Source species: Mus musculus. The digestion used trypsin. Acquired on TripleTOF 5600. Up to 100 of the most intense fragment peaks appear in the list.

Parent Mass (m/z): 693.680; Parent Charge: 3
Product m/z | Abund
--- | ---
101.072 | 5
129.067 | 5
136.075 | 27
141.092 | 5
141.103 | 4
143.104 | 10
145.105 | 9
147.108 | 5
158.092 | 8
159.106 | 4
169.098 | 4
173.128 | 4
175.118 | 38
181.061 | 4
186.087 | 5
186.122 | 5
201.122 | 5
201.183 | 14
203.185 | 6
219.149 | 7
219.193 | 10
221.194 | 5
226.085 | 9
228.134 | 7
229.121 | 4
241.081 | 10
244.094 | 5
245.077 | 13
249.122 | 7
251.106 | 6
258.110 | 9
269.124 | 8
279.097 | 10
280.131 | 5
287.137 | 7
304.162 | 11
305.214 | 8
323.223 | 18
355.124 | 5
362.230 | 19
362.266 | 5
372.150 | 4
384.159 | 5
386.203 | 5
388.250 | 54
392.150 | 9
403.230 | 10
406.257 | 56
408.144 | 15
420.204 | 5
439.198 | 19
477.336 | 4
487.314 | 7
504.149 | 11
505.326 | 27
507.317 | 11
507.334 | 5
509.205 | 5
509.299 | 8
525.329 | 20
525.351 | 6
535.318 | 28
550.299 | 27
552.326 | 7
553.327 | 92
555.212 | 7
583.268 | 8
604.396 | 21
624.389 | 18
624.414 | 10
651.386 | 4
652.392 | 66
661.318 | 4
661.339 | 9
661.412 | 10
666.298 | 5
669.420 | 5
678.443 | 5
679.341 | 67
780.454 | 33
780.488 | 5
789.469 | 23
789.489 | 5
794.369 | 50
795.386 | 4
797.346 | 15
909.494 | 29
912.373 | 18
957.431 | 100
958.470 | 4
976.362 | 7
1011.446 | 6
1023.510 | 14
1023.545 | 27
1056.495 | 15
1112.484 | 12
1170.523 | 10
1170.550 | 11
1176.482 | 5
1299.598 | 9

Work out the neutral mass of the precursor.
The value is 2078.018 Da, the product of (m/z − 1.00728) and 3.

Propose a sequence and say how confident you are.
* [iTRAQ8plex]-TFVQENVYDEFVER (99%)

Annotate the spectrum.
101.072  immonium Q
136.075  immonium Y
158.092  y1-NH3
175.118  y1
228.134  VQ internal
244.094  EN internal
245.077  DE internal
258.110  QE internal
279.097  YD internal
287.137  y2-NH3
304.162  y2
305.214  cleaved tag
372.150  QEN internal
386.203  y3-NH3
403.230  y3
406.257  b1
525.329  a2
535.318  b2-H2O
550.299  y4
553.327  b2
555.212  YDEF internal
624.414  a3
652.392  b3
661.339  y5-H2O
679.341  y5
780.454  b4
794.369  y6
909.494  b5
957.431  y7
1023.545  b6
1056.495  y8
1170.550  y9
1299.598  y10

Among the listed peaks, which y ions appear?
y1, y2, y3, y4, y5, y6, y7, y8, y9 and y10.

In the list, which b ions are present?
b1, b2, b3, b4, b5 and b6.

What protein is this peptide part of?
Aldehyde dehydrogenase, mitochondrial (Aldh2, P47738), residues 327 to 340.